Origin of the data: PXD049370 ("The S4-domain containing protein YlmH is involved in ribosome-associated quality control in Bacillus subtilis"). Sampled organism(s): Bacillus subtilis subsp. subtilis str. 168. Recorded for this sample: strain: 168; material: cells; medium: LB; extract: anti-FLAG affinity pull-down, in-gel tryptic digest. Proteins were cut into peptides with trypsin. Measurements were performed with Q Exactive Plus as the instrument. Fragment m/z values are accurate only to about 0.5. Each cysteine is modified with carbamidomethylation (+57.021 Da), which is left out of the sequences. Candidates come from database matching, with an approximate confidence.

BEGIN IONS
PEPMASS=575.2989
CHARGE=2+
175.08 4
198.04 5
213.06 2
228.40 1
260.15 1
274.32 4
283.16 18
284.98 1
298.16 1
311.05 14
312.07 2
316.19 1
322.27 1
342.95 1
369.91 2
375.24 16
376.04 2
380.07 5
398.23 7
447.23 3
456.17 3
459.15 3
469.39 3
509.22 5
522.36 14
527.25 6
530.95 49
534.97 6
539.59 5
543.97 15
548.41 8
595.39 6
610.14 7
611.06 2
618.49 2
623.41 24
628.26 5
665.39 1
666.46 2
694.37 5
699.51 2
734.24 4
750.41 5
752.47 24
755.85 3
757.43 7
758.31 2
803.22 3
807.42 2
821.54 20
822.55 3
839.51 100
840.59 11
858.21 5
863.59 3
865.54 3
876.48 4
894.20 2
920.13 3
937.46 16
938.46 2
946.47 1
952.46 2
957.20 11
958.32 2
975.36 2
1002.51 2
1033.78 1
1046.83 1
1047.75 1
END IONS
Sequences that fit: {"[Delta:H(2)C(2)]-GGGISETFTVR": "fairly high"}
Calculated mass: 1148.5826 Da | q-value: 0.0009
Explained peaks: 175.08 -> y1 +R, 274.32 -> y2 +V, 375.24 -> y3 +T, 522.36 -> y4 +F, 623.41 -> y5 +T, 752.47 -> y6 +E, 839.51 -> y7 +S, 952.46 -> y8 +I, 198.04 -> b3 +[Delta:H(2)C(2)]-GGG, 311.05 -> b4 +I, 398.23 -> b5 +S, 527.25 -> b6 +E, 628.26 -> b7 +T, 876.48 -> b9 +FT, 509.22 -> b6-H2O, 757.43 -> b8-H2O, 283.16 -> a4, 376.04 -> y3 M+1, 758.31 -> b8-H2O M+1, 840.59 -> y7 M+1